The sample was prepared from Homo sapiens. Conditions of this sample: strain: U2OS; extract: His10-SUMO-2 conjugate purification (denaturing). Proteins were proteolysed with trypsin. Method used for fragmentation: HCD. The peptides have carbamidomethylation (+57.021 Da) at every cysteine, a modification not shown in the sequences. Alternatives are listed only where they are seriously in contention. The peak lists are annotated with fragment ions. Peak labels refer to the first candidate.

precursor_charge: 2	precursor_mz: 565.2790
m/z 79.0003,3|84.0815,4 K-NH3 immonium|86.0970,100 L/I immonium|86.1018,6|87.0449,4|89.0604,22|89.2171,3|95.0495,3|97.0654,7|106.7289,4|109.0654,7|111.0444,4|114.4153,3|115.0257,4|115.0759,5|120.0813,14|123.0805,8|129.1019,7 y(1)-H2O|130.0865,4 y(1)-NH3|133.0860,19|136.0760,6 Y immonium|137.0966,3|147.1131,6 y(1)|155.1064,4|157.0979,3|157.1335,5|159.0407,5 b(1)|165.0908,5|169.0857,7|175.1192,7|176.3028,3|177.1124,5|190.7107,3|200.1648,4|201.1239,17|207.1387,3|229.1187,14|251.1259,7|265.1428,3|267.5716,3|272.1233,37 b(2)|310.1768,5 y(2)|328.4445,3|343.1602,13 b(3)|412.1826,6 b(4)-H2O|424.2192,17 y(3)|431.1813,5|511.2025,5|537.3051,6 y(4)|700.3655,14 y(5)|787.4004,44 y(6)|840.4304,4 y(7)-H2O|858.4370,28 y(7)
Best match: [+43.0058]-DLASYLNYK
Estimated confidence: 99%
Modifications: carbamylation on the N-terminus
Molecular formula: C51H76N12O17
Mass error: -1.5 ppm
Cleavages seen: 8 of 8
From protein: Transmembrane protein 214 (TMEM214, Q6NUQ4)
Position in protein: 144-152
Precursor neutral mass: 1128.543 Da
Order not shown by the fragments: none